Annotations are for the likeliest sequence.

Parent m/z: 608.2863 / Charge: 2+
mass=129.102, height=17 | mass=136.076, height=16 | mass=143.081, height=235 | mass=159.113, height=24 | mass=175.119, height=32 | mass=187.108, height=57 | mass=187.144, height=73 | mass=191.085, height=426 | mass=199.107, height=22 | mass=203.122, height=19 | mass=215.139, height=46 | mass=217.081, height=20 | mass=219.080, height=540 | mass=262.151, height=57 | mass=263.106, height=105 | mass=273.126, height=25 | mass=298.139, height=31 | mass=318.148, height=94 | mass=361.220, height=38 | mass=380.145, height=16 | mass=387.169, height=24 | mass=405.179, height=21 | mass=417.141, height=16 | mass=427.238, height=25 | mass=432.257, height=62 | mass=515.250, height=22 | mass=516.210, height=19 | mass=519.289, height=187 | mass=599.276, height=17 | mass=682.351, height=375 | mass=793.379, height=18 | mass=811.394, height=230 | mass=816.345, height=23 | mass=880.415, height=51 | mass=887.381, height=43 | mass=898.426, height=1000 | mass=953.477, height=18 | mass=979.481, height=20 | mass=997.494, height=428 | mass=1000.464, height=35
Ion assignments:
* 898.426 = y8+
* 219.080 = b2+
* 997.494 = y9+
* 191.085 = a2+
* 682.351 = y6+
* 811.394 = y7+
* 519.289 = y5+
* 318.148 = b3+
* 432.257 = y4+
* 262.151 = y2+
* 187.108 = VS internal
* 880.415 = y8-H2O+
* 361.220 = y3+
* 175.119 = y1+
* 387.169 = b4-H2O+
* 159.113 = VS-CO internal
* 405.179 = b4+
* 979.481 = y9-H2O+
* 217.081 = SE internal
* 516.210 = b5-H2O+
* 793.379 = y7-H2O+
* 599.276 = precursor-H2O++
* 380.145 = SEY internal
* 136.076 = imm. Y
Candidates, best first:
1. SMVSEYSAVSR | 99%
Mods: none
Mass error: -1.7 ppm
Cleavages seen: 9 of 10
Neutral mass: 1214.558 Da

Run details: Conditions of this sample: run type: standard; material: synthetic tryptic peptide pool. Fragment spectra were generated by HCD and measured on Orbitrap Fusion ETD. Source: synthetic peptides.